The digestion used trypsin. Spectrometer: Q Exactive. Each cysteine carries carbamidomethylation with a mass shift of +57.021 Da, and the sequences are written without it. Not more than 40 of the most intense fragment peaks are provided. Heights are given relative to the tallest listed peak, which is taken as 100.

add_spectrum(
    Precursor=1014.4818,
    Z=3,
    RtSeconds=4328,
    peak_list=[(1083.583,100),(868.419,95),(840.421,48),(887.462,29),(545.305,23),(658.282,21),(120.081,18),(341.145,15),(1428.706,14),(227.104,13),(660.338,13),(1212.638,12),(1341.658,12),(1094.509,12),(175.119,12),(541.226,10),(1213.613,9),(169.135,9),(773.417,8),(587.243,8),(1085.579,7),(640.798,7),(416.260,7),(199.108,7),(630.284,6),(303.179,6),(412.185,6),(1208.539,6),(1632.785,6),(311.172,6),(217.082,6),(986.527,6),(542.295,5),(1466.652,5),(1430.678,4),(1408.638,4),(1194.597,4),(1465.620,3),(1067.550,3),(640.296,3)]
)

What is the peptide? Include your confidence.
DADREAPLPENAEGFSEEPVDIDELQR, probability 90%

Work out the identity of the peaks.
imm. F 120.081; y(1) 175.119; int(PE-CO) 199.108; int(SE) 217.082; int(PE) 227.104; y(2) 303.179; int(PEN) 341.145; int(PENA) 412.185; y(3) 416.260; int(PENAE) 541.226; y(4) 545.305; b(5) 587.243; a(6) 630.284; b(12)++ 640.296; b(6) 658.282; y(5) 660.338; y(6) 773.417; a(8) 840.421; b(8) 868.419; y(9)-NH3 1067.550; b(10) 1094.509; y(10) 1213.613; b(13) 1408.638